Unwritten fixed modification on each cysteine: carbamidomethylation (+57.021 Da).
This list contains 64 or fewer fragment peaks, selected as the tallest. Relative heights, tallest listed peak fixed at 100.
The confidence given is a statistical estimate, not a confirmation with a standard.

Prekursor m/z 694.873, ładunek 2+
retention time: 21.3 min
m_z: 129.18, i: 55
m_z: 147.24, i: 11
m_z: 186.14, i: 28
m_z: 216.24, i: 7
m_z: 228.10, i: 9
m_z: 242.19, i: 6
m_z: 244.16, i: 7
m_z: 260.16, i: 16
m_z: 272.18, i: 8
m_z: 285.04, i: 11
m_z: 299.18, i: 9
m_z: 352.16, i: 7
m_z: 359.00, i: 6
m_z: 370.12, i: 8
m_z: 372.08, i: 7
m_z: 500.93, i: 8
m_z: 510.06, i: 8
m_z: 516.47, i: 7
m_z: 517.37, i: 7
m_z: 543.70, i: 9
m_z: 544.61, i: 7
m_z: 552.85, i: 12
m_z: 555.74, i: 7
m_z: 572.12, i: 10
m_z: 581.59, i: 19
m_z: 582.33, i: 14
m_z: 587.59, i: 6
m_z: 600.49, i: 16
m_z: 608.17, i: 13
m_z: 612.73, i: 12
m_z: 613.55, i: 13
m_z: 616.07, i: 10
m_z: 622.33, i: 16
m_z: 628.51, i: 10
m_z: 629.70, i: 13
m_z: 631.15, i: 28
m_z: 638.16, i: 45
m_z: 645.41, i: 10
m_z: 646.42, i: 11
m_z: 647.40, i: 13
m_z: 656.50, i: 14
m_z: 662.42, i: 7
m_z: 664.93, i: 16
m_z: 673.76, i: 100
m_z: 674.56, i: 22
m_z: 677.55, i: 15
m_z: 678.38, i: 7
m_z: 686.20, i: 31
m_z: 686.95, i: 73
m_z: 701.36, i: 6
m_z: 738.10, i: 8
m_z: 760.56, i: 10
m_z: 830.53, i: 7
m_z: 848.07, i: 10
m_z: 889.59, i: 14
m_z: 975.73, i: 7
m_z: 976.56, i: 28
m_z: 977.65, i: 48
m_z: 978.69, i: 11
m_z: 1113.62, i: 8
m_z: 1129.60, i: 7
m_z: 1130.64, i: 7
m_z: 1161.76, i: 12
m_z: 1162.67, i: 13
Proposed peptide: [Carbamyl]-ALGKSEDEQKLK 75%; anything else 25%
Interpreted peaks: 129.18 y1-H2O, 147.24 y1, 228.10 b2, 242.19 y2-H2O, 260.16 y2, 516.47 y4, 552.85 y9(2+), 581.59 y10(2+), 628.51 y5-NH3, 638.16 y11(2+), 645.41 y5, 686.20 parent-H2O(2+), 760.56 y6, 889.59 y7, 976.56 y8, 1129.60 b10, 1161.76 y10

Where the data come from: Species of origin: Methylorubrum extorquens PA1. Sample conditions: strain: PA1; material: bacterial cells; setting: in planta (Arabidopsis thaliana phyllosphere). Digest: trypsin. Instrument used: Orbitrap Fusion. Fragmentation used: HCD. Fragment tolerance: 0.5 m/z.